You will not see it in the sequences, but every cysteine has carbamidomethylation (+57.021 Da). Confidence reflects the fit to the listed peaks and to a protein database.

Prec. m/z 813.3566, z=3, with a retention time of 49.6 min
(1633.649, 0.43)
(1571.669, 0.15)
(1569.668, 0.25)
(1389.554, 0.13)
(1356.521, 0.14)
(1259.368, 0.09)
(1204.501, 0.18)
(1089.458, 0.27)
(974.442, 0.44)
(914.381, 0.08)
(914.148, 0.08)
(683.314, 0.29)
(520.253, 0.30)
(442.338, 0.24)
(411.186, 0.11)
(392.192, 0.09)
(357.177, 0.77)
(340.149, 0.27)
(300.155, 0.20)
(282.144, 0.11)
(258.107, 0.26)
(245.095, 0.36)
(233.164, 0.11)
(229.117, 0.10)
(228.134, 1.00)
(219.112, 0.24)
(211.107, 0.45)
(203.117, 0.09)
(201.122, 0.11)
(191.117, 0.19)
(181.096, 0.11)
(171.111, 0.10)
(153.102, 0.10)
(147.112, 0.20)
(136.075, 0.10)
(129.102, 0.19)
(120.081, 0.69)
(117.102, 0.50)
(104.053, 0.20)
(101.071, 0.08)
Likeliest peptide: VQEVAFMPM(ox)NADDGPHYGANMK (prob. 80%); or VQEVAFM(ox)PMNADDGPHYGANMK (prob. 5%)
Protein match: 34 kDa membrane antigen (HMPREF9195_02240, A0AA87NND5)
Position in protein: 132-153
Observed mass: 2437.048 Da
Interpreted peaks (best match):
228.134  b2
357.177  b3
120.081  F immonium
211.107  b2-NH3
974.442  y9
1633.649  y15
245.095  internal-PM(ox)
520.253  y5
683.314  y6
340.149  b3-NH3
1089.458  y10
258.107  internal-QE
1569.668  y15-CH4SO
219.112  internal-AF
147.112  y1
104.053  M immonium
300.155  internal-EVA
129.102  y1-H2O
191.117  internal-AF-CO
1204.501  y11
1389.554  y13
201.122  internal-EV-CO
282.144  internal-EVA-H2O
136.075  Y immonium
229.117  internal-EV
171.111  internal-VA
392.192  y3
101.071  Q immonium

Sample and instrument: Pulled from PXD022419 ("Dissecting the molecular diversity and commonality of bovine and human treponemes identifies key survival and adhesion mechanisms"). Recorded for this sample: material: cell pellet. The digest was prepared with trypsin. Recorded on Q Exactive.